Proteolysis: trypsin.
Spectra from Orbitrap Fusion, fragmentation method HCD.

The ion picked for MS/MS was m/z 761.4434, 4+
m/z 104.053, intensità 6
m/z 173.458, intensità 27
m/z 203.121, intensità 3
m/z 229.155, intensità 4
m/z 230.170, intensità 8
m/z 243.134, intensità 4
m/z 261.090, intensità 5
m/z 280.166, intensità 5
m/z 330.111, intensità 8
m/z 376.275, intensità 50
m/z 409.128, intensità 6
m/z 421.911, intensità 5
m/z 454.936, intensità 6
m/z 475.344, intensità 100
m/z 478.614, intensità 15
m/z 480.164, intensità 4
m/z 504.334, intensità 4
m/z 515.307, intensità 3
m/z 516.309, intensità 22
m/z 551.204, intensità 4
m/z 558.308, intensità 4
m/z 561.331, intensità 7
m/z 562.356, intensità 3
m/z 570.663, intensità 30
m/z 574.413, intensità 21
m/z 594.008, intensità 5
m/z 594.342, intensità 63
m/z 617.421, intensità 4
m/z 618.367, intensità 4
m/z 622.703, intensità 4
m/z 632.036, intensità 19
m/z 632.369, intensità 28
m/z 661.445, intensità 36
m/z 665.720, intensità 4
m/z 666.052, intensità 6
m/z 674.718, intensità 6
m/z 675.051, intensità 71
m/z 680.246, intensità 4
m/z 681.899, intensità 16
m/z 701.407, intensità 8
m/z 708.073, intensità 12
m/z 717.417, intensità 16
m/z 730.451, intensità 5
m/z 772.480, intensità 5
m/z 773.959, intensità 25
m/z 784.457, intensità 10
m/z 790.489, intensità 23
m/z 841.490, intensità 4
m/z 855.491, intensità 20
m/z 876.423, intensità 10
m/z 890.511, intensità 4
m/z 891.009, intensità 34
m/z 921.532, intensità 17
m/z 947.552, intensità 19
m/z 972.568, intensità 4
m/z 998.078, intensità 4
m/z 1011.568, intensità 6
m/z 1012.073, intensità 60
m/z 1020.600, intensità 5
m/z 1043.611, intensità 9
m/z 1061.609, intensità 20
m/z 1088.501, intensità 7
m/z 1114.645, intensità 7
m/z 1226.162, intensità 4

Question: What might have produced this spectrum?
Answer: [TMT6plex]-VNDK[TMT6plex]NPHVALYALEVMESVVK[TMT6plex] (prob. 0.90)

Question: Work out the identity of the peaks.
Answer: [(475.344, "y2"), (675.051, "b14^3"), (594.342, "b12^3"), (1012.073, "b14^2"), (376.275, "y1"), (661.445, "y4"), (891.009, "b12^2"), (570.663, "b11^3"), (632.369, "b7^2"), (773.959, "b10^2"), (790.489, "y5"), (516.309, "b10^3"), (574.413, "y3"), (1061.609, "b15^2"), (855.491, "b11^2"), (632.036, "b13^3"), (947.552, "b13^2"), (921.532, "y6"), (717.417, "b9^2"), (681.899, "b8^2"), (478.614, "b9^3"), (708.073, "b15^3"), (230.170, "cleaved tag"), (104.053, "imm(M)"), (454.936, "b8^3"), (261.090, "int. ME"), (1020.600, "y7"), (772.480, "y5-H2O"), (421.911, "b7^3"), (1226.162, "b18-H2O^2"), (558.308, "b3"), (890.511, "y14^2"), (243.134, "int. LE"), (515.307, "b5^2")]

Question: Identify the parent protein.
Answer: Hepatocyte growth factor-regulated tyrosine kinase substrate (HGS, O14964), residues 53 to 73.

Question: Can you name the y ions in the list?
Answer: y1, y2, y3, y4, y5, y6, y7 and y14.

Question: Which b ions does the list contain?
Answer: b3, b5, b7, b8, b9, b10, b11, b12, b13, b14 and b15.

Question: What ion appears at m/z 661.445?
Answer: The ion observed at m/z 661.445 is y4. It represents the last 4 residues (SVVK), charge 1+.